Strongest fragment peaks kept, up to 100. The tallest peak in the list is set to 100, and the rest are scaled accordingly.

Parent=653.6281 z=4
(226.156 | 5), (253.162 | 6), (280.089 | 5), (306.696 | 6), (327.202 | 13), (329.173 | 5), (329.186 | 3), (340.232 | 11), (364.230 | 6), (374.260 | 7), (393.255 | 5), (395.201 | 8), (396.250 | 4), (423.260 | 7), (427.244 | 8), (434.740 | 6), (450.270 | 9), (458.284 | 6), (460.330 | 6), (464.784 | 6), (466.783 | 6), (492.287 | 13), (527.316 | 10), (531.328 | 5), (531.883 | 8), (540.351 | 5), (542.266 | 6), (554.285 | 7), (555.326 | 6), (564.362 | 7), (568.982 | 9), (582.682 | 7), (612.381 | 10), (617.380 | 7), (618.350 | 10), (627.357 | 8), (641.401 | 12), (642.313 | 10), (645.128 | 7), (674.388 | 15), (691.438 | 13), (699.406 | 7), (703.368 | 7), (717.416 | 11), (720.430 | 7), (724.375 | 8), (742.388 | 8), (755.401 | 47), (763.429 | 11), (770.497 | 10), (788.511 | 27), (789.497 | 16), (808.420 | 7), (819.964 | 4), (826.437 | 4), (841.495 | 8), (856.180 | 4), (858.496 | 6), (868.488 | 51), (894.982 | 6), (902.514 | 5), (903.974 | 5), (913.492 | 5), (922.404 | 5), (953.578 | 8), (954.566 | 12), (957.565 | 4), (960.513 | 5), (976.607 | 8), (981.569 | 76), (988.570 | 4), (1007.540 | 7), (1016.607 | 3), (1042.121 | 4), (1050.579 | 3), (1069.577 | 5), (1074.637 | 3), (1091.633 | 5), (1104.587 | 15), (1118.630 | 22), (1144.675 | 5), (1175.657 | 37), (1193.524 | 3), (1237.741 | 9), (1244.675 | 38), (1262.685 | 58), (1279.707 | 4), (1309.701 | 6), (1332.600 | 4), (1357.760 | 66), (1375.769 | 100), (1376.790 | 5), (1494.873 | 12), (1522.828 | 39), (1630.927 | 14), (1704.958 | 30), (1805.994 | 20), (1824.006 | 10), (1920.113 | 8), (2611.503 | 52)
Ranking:
  LRGEALDLLHGSLFLSTPKIVFGK	0.90
Chemical formula: C122H199N31O32
Monoisotopic mass: 2610.4897 Da
Backbone bonds with an ion: 11 of 23
Protein: L-lactate dehydrogenase C chain (Ldhc, P00342)
Protein positions: 58-81
Taxon: Mus musculus
Precursor neutral mass: 2610.483 Da
Peak labels:
450.27  y4
691.44  y6
788.51  y7
1630.93  y15
755.40  b7
868.49  b8
434.74  b8^2+
981.57  b9
1118.63  b10
1175.66  b11
1262.69  b12
1375.77  b13
1522.83  b14
1824.01  b17
253.16  b2-NH3
1244.68  b12-H2O
1357.76  b13-H2O
1704.96  b16-H2O
1805.99  b17-H2O
953.58  a9
2611.50  precursor
226.16  internal PK
327.20  internal TPK
395.20  internal LHGS

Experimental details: This one is from Mus musculus. Experimental condition: material: sperm from caudal epididymis; time: 8 weeks old; multiplexed genotypes: Tmem232 knockout and wild type. Proteins were subjected to digestion with trypsin. The mass spectrometer was timsTOF Pro. Fragment m/z values are singly charged equivalents where a charge could be assigned, and as recorded otherwise.